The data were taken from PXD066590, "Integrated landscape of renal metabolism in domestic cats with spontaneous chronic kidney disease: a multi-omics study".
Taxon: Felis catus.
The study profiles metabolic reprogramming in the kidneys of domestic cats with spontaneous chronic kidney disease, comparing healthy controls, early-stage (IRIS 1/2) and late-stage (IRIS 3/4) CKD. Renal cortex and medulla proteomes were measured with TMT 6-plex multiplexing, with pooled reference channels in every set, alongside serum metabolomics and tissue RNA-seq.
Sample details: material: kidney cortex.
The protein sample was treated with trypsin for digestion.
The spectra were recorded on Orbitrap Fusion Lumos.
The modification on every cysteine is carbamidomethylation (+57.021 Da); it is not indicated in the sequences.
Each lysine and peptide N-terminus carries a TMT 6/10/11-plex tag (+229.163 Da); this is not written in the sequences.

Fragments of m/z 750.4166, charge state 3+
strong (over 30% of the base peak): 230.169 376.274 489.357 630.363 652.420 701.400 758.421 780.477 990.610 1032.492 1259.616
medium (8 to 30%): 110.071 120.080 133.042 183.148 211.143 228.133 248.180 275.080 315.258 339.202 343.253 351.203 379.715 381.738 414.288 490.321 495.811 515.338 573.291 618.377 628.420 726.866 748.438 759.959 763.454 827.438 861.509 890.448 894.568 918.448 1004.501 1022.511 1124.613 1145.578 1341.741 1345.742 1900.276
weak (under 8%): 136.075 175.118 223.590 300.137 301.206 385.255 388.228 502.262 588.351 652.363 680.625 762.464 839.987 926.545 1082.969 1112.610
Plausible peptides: {"ALTDAGCNLNPLQYIK": 0.99}
Modifications: only the fixed ones
Precursor error: -0.5 ppm
Intensity explained: 68%
Source protein: Sec1 family domain containing 1 (SCFD1, A0ABI7YZY4)
Position in protein: 478-493
Organism: Felis catus
Peaks accounted for: 133.042 [C(cam) immonium] | 136.075 [Y immonium] | 183.148 [internal-PL-CO] | 211.143 [internal-PL] | 228.133 [internal-NL] | 230.169 [whole tag] | 275.080 [internal-CN] | 301.206 [b1] | 339.202 [internal-PLQ] | 376.274 [y1] | 414.288 [b2] | 489.357 [y2] | 495.811 [y6^2] | 502.262 [internal-PLQY] | 515.338 [b3] | 630.363 [b4] | 652.420 [y3] | 701.400 [b5] | 758.421 [b6] | 762.464 [y4-H2O] | 763.454 [y4-NH3] | 780.477 [y4] | 918.448 [b7] | 990.610 [y6] | 1004.501 [a8] | 1032.492 [b8] | 1145.578 [b9] | 1259.616 [b10]